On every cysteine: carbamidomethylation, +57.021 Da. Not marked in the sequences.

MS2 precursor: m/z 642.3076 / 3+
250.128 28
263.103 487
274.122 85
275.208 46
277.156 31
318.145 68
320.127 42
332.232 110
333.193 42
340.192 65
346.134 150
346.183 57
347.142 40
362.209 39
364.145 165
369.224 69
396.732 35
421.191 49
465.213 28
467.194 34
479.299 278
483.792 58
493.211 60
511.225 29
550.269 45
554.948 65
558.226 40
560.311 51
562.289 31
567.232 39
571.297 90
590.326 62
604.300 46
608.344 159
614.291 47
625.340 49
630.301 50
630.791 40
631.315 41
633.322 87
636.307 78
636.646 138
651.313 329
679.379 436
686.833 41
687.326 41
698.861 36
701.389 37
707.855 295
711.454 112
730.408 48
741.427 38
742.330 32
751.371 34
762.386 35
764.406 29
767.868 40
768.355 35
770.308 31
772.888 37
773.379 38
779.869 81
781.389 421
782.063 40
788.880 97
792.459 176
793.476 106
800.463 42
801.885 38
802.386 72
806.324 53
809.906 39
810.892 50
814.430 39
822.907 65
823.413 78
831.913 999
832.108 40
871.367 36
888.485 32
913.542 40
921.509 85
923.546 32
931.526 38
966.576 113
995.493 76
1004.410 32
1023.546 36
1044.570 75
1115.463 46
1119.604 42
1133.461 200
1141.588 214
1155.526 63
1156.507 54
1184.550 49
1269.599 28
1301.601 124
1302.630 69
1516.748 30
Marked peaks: none made
Peptide call: unidentified
Precursor neutral mass: 1923.901 Da

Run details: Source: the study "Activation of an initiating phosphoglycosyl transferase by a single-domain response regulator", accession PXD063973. The specimen is from Myxococcus xanthus DK 1622. Conditions of this sample: strain: DK1622 background; material: cells. Proteolysis: trypsin. Instrument = Orbitrap Exploris 480; fragmentation = HCD.